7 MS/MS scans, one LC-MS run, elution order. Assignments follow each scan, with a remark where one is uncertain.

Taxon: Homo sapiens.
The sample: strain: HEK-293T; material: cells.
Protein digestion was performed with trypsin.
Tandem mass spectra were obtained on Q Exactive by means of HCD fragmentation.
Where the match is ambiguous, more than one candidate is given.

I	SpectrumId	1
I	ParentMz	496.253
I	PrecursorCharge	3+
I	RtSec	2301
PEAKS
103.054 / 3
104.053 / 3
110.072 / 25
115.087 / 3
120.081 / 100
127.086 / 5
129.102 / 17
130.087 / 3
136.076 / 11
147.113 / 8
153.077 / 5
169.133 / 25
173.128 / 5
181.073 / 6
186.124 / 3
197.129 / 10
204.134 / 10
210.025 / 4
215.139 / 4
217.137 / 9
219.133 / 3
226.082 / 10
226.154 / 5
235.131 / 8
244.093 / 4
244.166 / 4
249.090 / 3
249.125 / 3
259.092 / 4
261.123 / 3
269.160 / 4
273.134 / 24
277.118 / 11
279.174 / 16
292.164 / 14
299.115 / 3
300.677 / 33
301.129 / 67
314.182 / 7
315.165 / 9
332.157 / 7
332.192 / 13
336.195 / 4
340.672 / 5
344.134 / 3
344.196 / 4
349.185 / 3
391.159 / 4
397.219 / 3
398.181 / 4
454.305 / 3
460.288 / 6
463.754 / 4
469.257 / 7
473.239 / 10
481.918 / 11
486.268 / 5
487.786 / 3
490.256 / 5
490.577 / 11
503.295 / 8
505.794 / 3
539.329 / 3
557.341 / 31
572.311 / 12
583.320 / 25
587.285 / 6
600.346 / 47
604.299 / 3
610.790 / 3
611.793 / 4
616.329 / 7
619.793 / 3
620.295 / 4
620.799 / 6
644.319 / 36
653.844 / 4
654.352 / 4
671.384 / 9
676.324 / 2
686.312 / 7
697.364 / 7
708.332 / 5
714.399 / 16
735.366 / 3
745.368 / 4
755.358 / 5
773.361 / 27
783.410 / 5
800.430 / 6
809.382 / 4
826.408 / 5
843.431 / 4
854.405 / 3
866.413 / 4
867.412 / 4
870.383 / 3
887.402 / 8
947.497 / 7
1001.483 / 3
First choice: HYPVFENPK[+43.0058]QGK
Reliability: 90%
Molecular formula: C68H99N19O19; Calculated monoisotopic mass: 1485.7365 Da; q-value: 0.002; Species: Homo sapiens
Fragment assignments: 110.072 (H immonium) | 120.081 (F immonium) | 129.102 (y_1-18) | 130.087 (y_1-17) | 136.076 (Y immonium) | 147.113 (y_1) | 169.133 (int(PV-28)) | 186.124 (y_2-18) | 197.129 (int(PV)) | 204.134 (y_2) | 226.082 (int(EN-18)) | 244.093 (int(EN)) | 249.125 (int(FE-28)) | 261.123 (int(YP)) | 269.160 (int(PK[+43.0058])) | 273.134 (a_2) | 277.118 (int(FE)) | 292.164 (y_5-17^2) | 300.677 (y_5^2) | 301.129 (b_2) | 314.182 (y_3-18) | 315.165 (y_3-17) | 332.192 (y_3) | 344.196 (int(PVF)) | 349.185 (y_6-17^2) | 391.159 (int(FEN)) | 397.219 (int(PK[+43.0058]Q)) | 398.181 (b_3) | 473.239 (int(PVFE)) | 486.268 (y_4-17) | 490.577 (prec-17^3) | 503.295 (y_4) | 583.320 (y_5-17) | 587.285 (int(PVFEN)) | 600.346 (y_5) | 644.319 (b_5) | 697.364 (y_6-17) | 745.368 (a_6) | 755.358 (b_6-18) | 773.361 (b_6) | 826.408 (y_7-17) | 843.431 (y_7) | 870.383 (b_7-17) | 887.402 (b_7)

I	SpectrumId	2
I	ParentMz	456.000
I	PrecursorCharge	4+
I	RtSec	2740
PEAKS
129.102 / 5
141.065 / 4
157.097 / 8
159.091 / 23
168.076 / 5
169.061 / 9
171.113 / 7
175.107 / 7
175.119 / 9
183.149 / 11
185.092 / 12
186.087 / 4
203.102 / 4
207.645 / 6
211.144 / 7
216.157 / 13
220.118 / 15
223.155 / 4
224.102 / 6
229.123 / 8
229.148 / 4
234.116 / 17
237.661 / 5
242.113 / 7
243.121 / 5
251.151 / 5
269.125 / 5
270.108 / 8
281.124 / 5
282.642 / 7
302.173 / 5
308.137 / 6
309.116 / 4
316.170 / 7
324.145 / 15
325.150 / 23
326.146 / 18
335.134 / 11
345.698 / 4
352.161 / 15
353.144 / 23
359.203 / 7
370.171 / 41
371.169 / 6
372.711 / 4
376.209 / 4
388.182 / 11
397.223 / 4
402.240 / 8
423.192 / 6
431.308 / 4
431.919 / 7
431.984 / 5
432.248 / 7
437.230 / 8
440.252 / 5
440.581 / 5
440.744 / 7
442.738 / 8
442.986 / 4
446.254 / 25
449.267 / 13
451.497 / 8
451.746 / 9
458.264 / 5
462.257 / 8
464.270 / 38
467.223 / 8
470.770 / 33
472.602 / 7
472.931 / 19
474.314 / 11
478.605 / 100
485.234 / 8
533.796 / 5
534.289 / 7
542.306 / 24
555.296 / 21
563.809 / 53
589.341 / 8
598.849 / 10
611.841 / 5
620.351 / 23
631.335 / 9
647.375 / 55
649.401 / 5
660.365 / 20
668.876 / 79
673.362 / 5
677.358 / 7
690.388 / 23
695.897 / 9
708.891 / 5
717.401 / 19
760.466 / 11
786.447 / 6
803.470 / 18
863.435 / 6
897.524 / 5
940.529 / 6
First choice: QGTTPPIWHLTDK[+43.0058]KR
Reliability: 45%
Other candidates: QGTTPPIWHLTDKK[+43.0058]R [40%]
Positional isomers that this scan does not fully resolve.
Species: Homo sapiens
Fragment assignments for the first candidate: 159.091 (W immonium) | 168.076 (b_2-18) | 169.061 (b_2-17) | 175.107 (int(TT-28)) | 175.119 (y_1) | 183.149 (int(PI-28)) | 185.092 (int(TT-18)) | 186.087 (b_2) | 203.102 (int(TT)) | 211.144 (int(PI)) | 223.155 (int(HL-28)) | 229.148 (y_3-17^2) | 237.661 (y_3^2) | 251.151 (int(HL)) | 269.125 (b_3-18) | 270.108 (b_3-17) | 324.145 (int(WH)) | 345.698 (y_5^2) | 370.171 (b_4-18) | 376.209 (y_8^3) | 388.182 (b_4) | 397.223 (int(PIW)) | 402.240 (y_6^2) | 437.230 (int(IWH)) | 446.254 (y_10^3) | 451.497 (prec-18^4) | 451.746 (prec-17^4) | 462.257 (y_7-17^2) | 467.223 (b_5-18) | 470.770 (y_7^2) | 474.314 (y_3) | 478.605 (y_11^3) | 485.234 (b_5) | 555.296 (y_8-17^2) | 563.809 (y_8^2) | 589.341 (y_4) | 611.841 (y_9-17^2) | 620.351 (y_9^2) | 631.335 (int(PPIWH)) | 660.365 (y_10-17^2) | 668.876 (y_10^2) | 673.362 (y_5-17) | 677.358 (b_7-18) | 690.388 (y_5) | 708.891 (y_11-17^2) | 717.401 (y_11^2) | 786.447 (y_6-17) | 803.470 (y_6) | 863.435 (b_8-18) | 940.529 (y_7)

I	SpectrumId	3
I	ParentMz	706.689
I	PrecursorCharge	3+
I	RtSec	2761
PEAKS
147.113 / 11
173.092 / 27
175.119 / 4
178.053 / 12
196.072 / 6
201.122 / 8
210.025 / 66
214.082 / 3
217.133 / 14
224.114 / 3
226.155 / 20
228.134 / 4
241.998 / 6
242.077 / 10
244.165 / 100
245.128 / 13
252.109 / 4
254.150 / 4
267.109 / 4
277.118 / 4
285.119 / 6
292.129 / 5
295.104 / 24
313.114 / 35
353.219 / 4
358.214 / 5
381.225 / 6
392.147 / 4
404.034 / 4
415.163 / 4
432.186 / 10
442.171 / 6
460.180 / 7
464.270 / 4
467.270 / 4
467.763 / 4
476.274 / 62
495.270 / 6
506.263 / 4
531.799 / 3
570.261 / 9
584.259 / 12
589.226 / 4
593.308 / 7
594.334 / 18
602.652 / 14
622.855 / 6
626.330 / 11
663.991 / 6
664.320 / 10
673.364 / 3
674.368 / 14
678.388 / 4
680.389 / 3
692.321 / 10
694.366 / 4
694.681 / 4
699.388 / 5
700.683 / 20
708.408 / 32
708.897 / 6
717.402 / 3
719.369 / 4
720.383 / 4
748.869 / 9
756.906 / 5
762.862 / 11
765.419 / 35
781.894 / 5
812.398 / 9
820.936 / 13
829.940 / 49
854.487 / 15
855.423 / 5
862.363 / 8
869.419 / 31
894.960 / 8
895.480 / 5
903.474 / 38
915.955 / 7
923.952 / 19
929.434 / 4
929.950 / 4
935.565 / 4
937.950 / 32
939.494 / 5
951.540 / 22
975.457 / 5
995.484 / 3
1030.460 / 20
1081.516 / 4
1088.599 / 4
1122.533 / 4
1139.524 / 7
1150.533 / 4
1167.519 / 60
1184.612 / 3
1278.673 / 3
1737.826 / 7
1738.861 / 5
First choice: D[-18.0106]GSAFEDGLRHPFIVNHPK
Reliability: 70%
Other candidates: DGS[-18.0106]AFEDGLRHPFIVNHPK [15%]
Positional isomers that this scan does not fully resolve.
Species: Homo sapiens
Fragment assignments for the first candidate: 147.113 (y_1) | 214.082 (a_3) | 217.133 (int(PF-28)) | 224.114 (int(NH-28)) | 226.155 (y_2-18) | 242.077 (b_3) | 244.165 (y_2) | 245.128 (int(PF)) | 252.109 (int(NH)) | 277.118 (int(FE)) | 285.119 (a_4) | 295.104 (b_4-18) | 313.114 (b_4) | 358.214 (int(PFI)) | 381.225 (y_3) | 392.147 (int(FED)) | 432.186 (a_5) | 442.171 (b_5-18) | 460.180 (b_5) | 464.270 (int(GLRH)) | 467.763 (y_8-17^2) | 476.274 (y_8^2) | 495.270 (y_4) | 584.259 (b_11^2) | 589.226 (b_6) | 594.334 (y_5) | 622.855 (y_10^2) | 626.330 (y_16^3) | 699.388 (y_12-17^2) | 700.683 (prec-18^3) | 756.906 (y_13-17^2) | 762.862 (b_14^2) | 765.419 (y_13^2) | 812.398 (b_15^2) | 820.936 (y_14-18^2) | 829.940 (y_14^2) | 854.487 (y_7) | 869.419 (b_16^2) | 894.960 (y_15-17^2) | 903.474 (y_15^2) | 929.434 (b_17-17^2) | 937.950 (b_17^2) | 951.540 (y_8) | 1030.460 (b_10) | 1088.599 (y_9) | 1139.524 (a_11) | 1167.519 (b_11) | 1737.826 (b_16)

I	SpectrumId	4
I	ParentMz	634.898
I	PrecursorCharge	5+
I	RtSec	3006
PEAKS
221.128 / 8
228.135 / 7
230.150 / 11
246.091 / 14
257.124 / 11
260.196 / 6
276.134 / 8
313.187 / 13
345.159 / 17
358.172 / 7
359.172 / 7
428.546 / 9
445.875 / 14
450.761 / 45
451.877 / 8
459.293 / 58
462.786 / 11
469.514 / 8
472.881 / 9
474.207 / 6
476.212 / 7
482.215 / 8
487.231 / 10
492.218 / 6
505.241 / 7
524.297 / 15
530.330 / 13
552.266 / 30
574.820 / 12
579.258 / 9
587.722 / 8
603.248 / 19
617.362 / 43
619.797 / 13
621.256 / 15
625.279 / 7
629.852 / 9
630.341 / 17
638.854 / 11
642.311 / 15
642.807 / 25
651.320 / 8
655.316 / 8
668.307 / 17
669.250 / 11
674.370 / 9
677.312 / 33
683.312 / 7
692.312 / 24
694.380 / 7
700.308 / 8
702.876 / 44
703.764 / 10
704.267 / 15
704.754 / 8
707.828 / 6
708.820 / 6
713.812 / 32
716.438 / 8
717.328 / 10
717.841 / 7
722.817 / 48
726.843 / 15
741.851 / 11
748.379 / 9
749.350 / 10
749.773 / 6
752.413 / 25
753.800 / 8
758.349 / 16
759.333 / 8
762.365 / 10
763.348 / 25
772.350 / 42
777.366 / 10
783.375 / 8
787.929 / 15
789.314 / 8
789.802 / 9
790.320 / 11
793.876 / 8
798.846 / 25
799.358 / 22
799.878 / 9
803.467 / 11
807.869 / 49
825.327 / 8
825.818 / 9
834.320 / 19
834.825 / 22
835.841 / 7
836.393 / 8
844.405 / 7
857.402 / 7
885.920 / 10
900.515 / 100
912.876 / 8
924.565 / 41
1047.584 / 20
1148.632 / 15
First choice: unassigned

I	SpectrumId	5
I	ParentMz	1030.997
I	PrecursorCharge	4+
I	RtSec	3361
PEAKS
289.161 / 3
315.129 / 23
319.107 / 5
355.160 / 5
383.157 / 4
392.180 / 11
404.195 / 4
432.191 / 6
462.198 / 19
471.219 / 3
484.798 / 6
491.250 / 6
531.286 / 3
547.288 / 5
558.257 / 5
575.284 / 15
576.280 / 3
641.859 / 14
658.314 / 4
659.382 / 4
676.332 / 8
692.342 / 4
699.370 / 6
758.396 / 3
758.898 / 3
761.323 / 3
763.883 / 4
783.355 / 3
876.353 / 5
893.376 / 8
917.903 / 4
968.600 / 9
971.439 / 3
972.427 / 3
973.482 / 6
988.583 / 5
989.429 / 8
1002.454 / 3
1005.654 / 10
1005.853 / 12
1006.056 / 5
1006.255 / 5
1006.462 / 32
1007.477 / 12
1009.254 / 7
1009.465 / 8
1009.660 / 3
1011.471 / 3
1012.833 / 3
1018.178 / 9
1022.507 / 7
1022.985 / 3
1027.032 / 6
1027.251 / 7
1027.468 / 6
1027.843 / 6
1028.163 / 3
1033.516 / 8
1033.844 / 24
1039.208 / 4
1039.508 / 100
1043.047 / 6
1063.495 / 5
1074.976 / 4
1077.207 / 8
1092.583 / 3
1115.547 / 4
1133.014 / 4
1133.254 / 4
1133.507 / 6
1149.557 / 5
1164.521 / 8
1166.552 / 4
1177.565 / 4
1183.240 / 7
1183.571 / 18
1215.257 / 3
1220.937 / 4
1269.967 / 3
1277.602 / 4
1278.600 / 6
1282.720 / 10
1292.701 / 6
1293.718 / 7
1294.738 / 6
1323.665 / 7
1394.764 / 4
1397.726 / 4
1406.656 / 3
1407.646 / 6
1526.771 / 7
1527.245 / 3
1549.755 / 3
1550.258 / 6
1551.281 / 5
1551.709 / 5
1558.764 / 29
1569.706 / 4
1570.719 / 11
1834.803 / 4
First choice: NAEFLTCNIPTSNASNNM[+15.9949]VTTEKVENGQEPVIKLENR
Reliability: 85%
Molecular formula: C172H282N50O63S2; Calculated monoisotopic mass: 4119.9841 Da; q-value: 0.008; Species: Homo sapiens
Fragment assignments: 289.161 (y_2) | 315.129 (b_3) | 319.107 (int(TCN)) | 355.160 (int(QEP)) | 432.191 (int(LTCN)) | 462.198 (b_4) | 471.219 (int(PTSNA)) | 484.798 (y_8^2) | 491.250 (int(EFLT)) | 531.286 (y_4) | 547.288 (a_5) | 558.257 (b_5-17) | 575.284 (b_5) | 641.859 (y_11^2) | 658.314 (b_6-18) | 659.382 (y_5) | 676.332 (b_6) | 761.323 (b_7-18) | 876.353 (b_8-17) | 893.376 (b_8) | 968.600 (y_8) | 989.429 (b_9-17) | 1006.462 (b_9) | 1282.720 (y_11) | 1549.755 (y_28-17^2) | 1550.258 (y_28-17^2 M+1)

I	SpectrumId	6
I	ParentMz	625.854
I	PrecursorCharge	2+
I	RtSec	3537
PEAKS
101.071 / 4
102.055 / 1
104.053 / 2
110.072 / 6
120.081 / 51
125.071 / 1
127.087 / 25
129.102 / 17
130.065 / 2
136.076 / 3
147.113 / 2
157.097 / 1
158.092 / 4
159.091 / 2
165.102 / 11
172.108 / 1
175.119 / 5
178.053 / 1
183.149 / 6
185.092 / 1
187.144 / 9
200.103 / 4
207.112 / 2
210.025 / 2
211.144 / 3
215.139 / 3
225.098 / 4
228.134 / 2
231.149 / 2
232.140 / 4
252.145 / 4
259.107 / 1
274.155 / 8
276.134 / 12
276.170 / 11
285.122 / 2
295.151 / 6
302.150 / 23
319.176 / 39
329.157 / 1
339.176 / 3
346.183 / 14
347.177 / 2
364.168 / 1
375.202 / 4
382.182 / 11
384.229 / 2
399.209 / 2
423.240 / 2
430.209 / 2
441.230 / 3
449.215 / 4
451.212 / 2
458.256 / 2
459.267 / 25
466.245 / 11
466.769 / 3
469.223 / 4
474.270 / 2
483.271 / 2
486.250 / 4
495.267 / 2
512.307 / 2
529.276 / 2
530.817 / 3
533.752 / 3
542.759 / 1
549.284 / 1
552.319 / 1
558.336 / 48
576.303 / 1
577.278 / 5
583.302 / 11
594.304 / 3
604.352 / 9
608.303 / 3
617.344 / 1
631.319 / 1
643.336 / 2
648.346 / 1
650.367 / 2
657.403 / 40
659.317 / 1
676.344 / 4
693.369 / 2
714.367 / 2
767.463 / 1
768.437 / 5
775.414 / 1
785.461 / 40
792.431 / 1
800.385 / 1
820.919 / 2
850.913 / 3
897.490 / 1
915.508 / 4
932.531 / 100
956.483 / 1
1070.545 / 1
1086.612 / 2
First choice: FK[+43.0058]FQVVINGR
Reliability: 85%
Molecular formula: C58H91N17O14; Calculated monoisotopic mass: 1249.6931 Da; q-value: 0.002; Species: Homo sapiens
Fragment assignments: 101.071 (Q immonium) | 120.081 (F immonium) | 158.092 (y_1-17) | 175.119 (y_1) | 228.134 (int(QV)) | 232.140 (y_2) | 276.134 (int(FQ)) | 302.150 (b_2-17) | 319.176 (b_2) | 329.157 (y_3-17) | 346.183 (y_3) | 375.202 (int(FQV)) | 449.215 (b_3-17) | 458.256 (y_8-17^2) | 459.267 (y_4) | 466.245 (b_3) | 466.769 (y_8^2) | 474.270 (int(FQVV)) | 552.319 (y_9^2) | 558.336 (y_5) | 577.278 (b_4-17) | 594.304 (b_4) | 617.344 (prec-17^2) | 657.403 (y_6) | 676.344 (b_5-17) | 693.369 (b_5) | 768.437 (y_7-17) | 775.414 (b_6-17) | 785.461 (y_7) | 915.508 (y_8-17) | 932.531 (y_8) | 1086.612 (y_9-17)

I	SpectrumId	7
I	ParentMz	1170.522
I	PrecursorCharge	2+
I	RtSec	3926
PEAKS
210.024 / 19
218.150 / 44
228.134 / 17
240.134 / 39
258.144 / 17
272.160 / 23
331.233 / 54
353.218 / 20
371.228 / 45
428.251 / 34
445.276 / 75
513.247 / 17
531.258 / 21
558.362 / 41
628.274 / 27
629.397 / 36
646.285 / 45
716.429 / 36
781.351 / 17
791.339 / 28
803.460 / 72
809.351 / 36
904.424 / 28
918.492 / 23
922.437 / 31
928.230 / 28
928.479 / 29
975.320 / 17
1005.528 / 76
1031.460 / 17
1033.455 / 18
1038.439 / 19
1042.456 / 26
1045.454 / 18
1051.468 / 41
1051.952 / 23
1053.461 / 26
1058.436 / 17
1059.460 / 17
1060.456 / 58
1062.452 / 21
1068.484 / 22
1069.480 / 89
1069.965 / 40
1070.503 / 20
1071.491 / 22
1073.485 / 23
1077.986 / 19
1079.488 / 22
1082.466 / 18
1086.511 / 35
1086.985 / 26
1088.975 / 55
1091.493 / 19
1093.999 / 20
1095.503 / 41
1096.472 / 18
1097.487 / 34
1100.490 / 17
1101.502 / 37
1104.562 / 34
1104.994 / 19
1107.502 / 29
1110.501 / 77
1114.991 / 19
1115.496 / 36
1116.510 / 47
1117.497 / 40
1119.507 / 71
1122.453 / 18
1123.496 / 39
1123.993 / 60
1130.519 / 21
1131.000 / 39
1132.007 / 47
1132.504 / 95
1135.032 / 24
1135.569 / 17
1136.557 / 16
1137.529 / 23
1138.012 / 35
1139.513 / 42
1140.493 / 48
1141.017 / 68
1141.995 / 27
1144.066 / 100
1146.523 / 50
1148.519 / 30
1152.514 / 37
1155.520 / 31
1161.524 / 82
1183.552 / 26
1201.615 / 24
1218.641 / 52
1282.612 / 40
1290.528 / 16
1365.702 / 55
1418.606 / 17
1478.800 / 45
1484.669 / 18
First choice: not identified